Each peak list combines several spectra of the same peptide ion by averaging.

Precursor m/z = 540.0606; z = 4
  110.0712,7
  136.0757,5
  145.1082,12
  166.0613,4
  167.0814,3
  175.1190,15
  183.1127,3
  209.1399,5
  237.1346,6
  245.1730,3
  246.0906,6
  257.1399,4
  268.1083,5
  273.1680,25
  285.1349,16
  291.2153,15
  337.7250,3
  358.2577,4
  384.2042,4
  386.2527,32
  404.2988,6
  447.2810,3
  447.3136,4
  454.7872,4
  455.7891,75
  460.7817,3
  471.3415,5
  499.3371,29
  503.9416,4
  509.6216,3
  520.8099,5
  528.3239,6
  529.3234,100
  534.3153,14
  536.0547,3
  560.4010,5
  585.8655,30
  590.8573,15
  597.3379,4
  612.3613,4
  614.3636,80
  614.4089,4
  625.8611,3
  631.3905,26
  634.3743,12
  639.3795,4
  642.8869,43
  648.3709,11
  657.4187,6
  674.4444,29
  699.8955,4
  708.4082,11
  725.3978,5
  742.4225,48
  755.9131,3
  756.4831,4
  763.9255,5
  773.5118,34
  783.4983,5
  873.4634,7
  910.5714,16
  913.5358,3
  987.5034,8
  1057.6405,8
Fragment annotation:
y1	175.1190
y2	447.3136
y3	560.4010
y4	674.4444
y4^2+	337.7250
y5	773.5118
y6	910.5714
y6^2+	455.7891
y7	1057.6405
y7^2+	529.3234
y8^2+	585.8655
y9^2+	642.8869
y10^2+	708.4082
b1	273.1680
b2	386.2527
b3	499.3371
b4	614.3636
b5	742.4225
b6	873.4634
b7	987.5034
y4-NH3	657.4187
y5-NH3	756.4831
y7-NH3^2+	520.8099
y9-NH3^2+	634.3743
y10-NH3^2+	699.8955
y11-NH3^2+	763.9255
b4-NH3	597.3379
b5-NH3	725.3978
a1	245.1730
a2	358.2577
a3	471.3415
internal-HV-CO	209.1399
internal-HV	237.1346
internal-MN	246.0906
internal-FH-CO	257.1399
internal-FH	285.1349
internal-FHV	384.2042
imm(H)	110.0712
tag ion	145.1082
ID: (itraq4)-QILDQMNIFHVNLK(itraq4)R
Est. probability: 99%
Modifications: an iTRAQ 4-plex tag on the N-terminus and an iTRAQ 4-plex tag on K14
Molecular formula: C91[13C]6H161N27[15N]2O24S
Monoisotopic mass: 2156.2132 Da

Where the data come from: Sample source (organism): Plasmodium falciparum. Fragmentation type: HCD.